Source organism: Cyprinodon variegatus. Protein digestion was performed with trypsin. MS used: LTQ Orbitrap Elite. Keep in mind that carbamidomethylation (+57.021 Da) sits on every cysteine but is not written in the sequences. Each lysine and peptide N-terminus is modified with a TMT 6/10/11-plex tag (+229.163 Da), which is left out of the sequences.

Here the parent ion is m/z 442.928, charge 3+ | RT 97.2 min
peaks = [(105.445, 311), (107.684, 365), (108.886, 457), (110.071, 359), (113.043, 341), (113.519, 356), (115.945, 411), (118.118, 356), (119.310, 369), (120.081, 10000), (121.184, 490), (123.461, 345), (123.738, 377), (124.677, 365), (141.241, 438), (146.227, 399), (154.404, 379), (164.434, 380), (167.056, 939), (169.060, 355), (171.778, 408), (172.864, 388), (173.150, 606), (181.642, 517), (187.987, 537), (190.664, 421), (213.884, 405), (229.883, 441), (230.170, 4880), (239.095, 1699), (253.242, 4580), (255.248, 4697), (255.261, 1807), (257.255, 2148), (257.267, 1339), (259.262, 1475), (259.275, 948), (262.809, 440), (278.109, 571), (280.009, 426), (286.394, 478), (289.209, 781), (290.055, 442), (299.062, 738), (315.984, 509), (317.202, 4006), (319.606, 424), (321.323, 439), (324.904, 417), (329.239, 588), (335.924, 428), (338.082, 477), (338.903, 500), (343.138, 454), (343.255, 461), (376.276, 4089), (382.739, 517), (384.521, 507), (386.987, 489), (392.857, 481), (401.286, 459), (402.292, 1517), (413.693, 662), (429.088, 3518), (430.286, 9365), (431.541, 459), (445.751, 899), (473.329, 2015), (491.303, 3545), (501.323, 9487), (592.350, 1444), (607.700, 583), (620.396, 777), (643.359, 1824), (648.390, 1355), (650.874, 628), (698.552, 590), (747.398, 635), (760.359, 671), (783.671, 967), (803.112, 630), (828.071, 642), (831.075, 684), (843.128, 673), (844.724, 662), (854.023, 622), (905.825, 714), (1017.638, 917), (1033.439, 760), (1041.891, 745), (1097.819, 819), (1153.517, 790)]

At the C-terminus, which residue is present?
Lysine [K].

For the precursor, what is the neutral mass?
1325.762 Da = 3 × (m/z − 1.00728).

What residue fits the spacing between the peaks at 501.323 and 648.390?
The observed gap, 147.067, agrees with the residue mass of phenylalanine (F), 147.068.

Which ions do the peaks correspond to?
y1 at 376.276, y2 at 491.303, y3 at 592.350, b1 at 317.202, b2 at 430.286, b3 at 501.323, b4 at 648.390, a1 at 289.209, a2 at 402.292, a3 at 473.329, a4 at 620.396, imm F at 120.081, whole tag at 230.170

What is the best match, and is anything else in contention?
SLAFSTDK (99%)

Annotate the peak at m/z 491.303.
Ion y2 is the peak at m/z 491.303: the last 2 residues (DK), charge 1+.